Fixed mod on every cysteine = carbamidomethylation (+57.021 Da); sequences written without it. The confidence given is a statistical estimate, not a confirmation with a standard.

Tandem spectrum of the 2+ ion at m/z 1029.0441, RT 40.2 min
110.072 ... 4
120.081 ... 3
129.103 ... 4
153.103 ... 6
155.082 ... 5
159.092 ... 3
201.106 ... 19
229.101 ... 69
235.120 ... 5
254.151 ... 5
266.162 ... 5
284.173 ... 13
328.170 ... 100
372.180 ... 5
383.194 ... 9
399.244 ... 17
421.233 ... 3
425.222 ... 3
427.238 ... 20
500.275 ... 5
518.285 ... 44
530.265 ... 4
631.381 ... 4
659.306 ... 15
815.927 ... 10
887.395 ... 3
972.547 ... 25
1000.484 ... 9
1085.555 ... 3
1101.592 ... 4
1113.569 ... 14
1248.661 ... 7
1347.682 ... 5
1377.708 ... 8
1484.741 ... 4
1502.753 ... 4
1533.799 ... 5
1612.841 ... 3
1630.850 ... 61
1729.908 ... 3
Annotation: {"H immonium": 110.072, "F immonium": 120.081, "y1-H2O": 129.103, "int PG": 155.082, "a2": 201.106, "b2": 229.101, "int PH": 235.120, "int VPG": 254.151, "y2-H2O": 266.162, "y2": 284.173, "b3": 328.170, "int PHH": 372.180, "int PGVE": 383.194, "a4": 399.244, "y3": 421.233, "b4": 427.238, "y4-H2O": 500.275, "y4": 518.285, "int PGVEF": 530.265, "int PGVEFE": 659.306, "y14²⁺": 815.927, "y8": 972.547, "y9": 1101.592, "y10": 1248.661, "y11": 1377.708, "y13": 1533.799, "y14-H2O": 1612.841, "y14": 1630.850, "y15": 1729.908}
Putative IDs:
* PMVVPGVEFEPMLIPHHK (99%)
PTMs: none
Chemical formula: C96H149N23O23S2
Monoisotopic mass: 2056.0638 Da
Intensity explained: 89%
Backbone bonds with an ion: 11 of 17
Protein: Triacylglycerol hydrolase DDHD2 (DDHD2, O94830)
Position in protein: 549-566
Protein's organism: Homo sapiens
Cleavage: one end was not made by the enzyme

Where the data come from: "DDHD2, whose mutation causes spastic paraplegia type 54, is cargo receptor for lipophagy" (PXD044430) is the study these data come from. This one is from Homo sapiens. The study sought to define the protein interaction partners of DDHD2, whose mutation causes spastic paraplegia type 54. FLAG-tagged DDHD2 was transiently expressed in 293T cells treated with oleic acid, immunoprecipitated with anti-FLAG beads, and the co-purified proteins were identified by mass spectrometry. 293T cells transfected with FLAG-DDHD2, treated 24 h with oleic acid, lysed in NP-40; anti-FLAG immunoprecipitation, FLAG peptide elution; LC-MS/MS on Orbitrap Fusion Lumos. The sample: strain: 293T; material: cell lysate; genotype: FLAG-DDHD2 overexpression; treatment: oleic acid; extract: anti-FLAG immunoprecipitation. Peptides were produced with trypsin as the protease. These are HCD spectra acquired on Orbitrap Fusion Lumos.